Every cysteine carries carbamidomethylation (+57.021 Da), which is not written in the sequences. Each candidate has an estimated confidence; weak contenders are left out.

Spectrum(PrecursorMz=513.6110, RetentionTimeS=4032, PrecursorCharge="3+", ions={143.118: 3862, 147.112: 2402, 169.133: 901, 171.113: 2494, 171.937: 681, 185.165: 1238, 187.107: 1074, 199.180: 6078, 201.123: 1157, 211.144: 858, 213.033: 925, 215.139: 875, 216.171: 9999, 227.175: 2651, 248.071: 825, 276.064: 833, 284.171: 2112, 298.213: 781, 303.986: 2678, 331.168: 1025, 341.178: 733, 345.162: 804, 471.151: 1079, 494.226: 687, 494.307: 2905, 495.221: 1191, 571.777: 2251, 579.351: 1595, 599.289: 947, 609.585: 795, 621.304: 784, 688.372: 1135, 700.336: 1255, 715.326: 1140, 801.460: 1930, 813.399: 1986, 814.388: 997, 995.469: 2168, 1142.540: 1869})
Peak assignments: 147.112 [y1], 199.180 [a2], 227.175 [b2], 284.171 [y2], 298.213 [b3], 494.307 [y4], 571.777 [y9(2+)], 621.304 [y10(2+)], 995.469 [y8], 1142.540 [y9]
Peptide matches:
  LIAVFDEQEPLHK - 99%
Precursor mass error: -1.9 ppm
Share of listed intensity explained: 34%
Source protein: Partitioning defective 3 homolog B (PARD3B, A0AAA9TQ53)
Species: Bos taurus
Residues whose order the peaks leave open: D6-E9, P10-L11

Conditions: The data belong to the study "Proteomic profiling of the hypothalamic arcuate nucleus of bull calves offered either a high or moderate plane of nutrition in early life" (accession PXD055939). The sample was obtained from Bos taurus. Sample details: material: hypothalamic arcuate nucleus. Protease: trypsin. How were the spectra acquired? On Q Exactive HF, using HCD.